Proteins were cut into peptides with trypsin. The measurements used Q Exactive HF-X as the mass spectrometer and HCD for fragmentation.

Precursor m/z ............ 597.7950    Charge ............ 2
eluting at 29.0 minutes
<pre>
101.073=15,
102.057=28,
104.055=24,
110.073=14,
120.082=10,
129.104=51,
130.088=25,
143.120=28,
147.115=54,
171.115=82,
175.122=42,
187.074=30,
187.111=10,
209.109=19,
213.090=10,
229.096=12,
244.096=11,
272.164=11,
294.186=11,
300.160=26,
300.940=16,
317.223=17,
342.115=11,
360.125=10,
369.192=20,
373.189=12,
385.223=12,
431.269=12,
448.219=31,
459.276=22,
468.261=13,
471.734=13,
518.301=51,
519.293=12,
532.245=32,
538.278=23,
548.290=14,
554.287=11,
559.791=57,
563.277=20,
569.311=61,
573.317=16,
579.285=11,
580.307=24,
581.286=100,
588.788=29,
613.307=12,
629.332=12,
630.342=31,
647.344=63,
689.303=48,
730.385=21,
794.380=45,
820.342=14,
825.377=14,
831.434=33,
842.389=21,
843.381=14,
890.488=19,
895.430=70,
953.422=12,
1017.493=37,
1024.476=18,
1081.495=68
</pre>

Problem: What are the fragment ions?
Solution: 147.115 (y1 +K), 317.223 (y3 +GL), 431.269 (y4 +N), 518.301 (y5 +S), 647.344 (y6 +E), 794.380 (y7 +M[+15.9949]), 895.430 (y8 +T), 448.219 (y8²⁺), 1024.476 (y9 +E), 1081.495 (y10 +G), 171.115 (b2 +LG), 300.160 (b3 +E), 129.104 (y1-H2O), 130.088 (y1-NH3), 629.332 (y6-H2O), 730.385 (y7-CH4SO), 831.434 (y8-CH4SO), 1017.493 (y10-CH4SO), 532.245 (y10-H2O²⁺), 143.120 (a2), 272.164 (a3), 588.788 (parent-H2O²⁺), 187.074 (internal-GE), 102.057 (Imm-E), 104.055 (Imm-M)

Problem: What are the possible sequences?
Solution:
  LGETM[+15.9949]ESNGLK (confident, 99%)

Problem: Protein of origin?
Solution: diphosphomevalonate decarboxylase (mvaD, A0AAW9K9M8, Carnobacterium maltaromaticum), residues 231 to 241.